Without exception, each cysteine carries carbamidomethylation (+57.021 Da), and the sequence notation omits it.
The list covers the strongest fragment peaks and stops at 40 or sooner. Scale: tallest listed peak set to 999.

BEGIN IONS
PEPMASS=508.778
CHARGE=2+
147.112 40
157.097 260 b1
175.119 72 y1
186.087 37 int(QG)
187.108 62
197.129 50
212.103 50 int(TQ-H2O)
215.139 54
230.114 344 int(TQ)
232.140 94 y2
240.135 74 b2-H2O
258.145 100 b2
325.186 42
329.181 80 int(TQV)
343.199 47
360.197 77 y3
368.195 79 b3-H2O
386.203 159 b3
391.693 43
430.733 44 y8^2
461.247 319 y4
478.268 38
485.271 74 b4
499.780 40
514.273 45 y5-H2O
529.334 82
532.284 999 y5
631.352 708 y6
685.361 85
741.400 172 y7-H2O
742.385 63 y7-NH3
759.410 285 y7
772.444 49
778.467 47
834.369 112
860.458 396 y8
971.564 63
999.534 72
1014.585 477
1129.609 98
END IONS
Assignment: (+43.01)-ITQVATQGR
Probability correct: 90%
Runners-up: none in contention
Matched intensity: 75% | Bonds covered: 8 of 8 | Protein: Uncharacterized protein (NEMVEDRAFT_v1g247592, A7SV43) | Position in protein: 89-97 | Order taken from the database: none

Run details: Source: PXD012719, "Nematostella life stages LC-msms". Organism of origin: Nematostella vectensis. Digested with trypsin. Instrument of acquisition: Q Exactive. Fragment peaks have been charge-reduced to 1+ wherever their charge could be determined.